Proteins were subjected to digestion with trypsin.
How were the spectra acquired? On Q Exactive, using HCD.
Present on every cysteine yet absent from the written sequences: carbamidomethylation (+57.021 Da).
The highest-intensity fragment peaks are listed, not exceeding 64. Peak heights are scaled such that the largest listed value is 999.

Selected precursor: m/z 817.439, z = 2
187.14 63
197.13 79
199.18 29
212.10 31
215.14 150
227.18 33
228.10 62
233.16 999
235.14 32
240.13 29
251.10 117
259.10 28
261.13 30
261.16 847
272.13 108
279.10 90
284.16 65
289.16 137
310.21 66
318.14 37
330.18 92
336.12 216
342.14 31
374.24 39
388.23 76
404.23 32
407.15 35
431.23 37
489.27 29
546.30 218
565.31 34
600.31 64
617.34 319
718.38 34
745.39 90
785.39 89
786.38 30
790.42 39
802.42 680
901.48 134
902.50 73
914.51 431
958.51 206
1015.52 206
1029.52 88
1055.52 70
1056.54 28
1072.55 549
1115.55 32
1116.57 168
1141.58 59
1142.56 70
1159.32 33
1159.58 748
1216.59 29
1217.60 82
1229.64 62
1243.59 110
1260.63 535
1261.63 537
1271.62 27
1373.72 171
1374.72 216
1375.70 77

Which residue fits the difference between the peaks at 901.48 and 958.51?
The gap comes to 57.03. The residue that fits is glycine (G), residue mass 57.02.

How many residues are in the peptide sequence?
It has 17 residues.

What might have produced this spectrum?
FLLTSGGGVGQAGTVNR
Confidence: 0.99

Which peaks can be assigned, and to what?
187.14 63 internal LT-CO
197.13 79 internal LT-H2O
199.18 29 internal LL-CO
212.10 31 none
215.14 150 internal LT
227.18 33 internal LL
228.10 62 none
233.16 999 a2
235.14 32 none
240.13 29 none
251.10 117 none
259.10 28 internal SGGG
261.13 30 none
261.16 847 b2
272.13 108 y2-NH3
279.10 90 none
284.16 65 none
289.16 137 y2
310.21 66 none
318.14 37 none
330.18 92 none
336.12 216 none
342.14 31 none
374.24 39 b3
388.23 76 y3
404.23 32 none
407.15 35 none
431.23 37 none
489.27 29 y4
546.30 218 y5
565.31 34 none
600.31 64 y6-NH3
617.34 319 y6
718.38 34 none
745.39 90 y7
785.39 89 y8-NH3
786.38 30 none
790.42 39 none
802.42 680 y8
901.48 134 y9
902.50 73 none
914.51 431 none
958.51 206 y10
1015.52 206 y11
1029.52 88 none
1055.52 70 y12-NH3
1056.54 28 none
1072.55 549 y12
1115.55 32 none
1116.57 168 none
1141.58 59 y13-H2O
1142.56 70 y13-NH3
1159.32 33 none
1159.58 748 y13
1216.59 29 none
1217.60 82 none
1229.64 62 none
1243.59 110 y14-NH3
1260.63 535 y14
1261.63 537 y14 isotope
1271.62 27 none
1373.72 171 y15
1374.72 216 y15 isotope
1375.70 77 none